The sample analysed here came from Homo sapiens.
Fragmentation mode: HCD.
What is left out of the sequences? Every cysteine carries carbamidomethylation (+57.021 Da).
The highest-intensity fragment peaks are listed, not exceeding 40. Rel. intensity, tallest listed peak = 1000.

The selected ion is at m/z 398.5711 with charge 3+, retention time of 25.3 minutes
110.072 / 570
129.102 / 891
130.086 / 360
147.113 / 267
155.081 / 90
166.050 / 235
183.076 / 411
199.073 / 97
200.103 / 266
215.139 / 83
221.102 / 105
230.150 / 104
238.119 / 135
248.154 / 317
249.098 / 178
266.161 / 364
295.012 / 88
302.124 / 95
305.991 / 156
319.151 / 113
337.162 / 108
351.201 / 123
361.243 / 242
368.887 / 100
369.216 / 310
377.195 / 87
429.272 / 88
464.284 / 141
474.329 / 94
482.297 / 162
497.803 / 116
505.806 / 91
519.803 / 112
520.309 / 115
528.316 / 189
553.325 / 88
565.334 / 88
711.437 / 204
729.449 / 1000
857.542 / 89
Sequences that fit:
* AQHKPGTILTK [99%]
PTMs: none; Formula: C53H92N16O15; Calculated monoisotopic mass: 1192.6928 Da; Precursor mass error: -1.1 ppm; Explained intensity: 67%; Protein match: Probable ATP-dependent RNA helicase DDX23 (DDX23, Q9BUQ8); Location: 801-811; Taxon: Homo sapiens; Order taken from the database: A1-Q2, P5-T7, L9-T10
Fragment matches:
110.072: imm. H
129.102: y1-H2O+
130.086: y1-NH3+
147.113: y1+
155.081: internal PG
183.076: b2-NH3+
200.103: b2+
215.139: internal TI
230.150: y2-H2O+
266.161: internal HK
319.151: b3-H2O+
337.162: b3+
361.243: y3+
429.272: y8++
474.329: y4+
482.297: internal PGTIL
497.803: y9++
553.325: y10-NH3++
711.437: y7-H2O+
729.449: y7+
857.542: y8+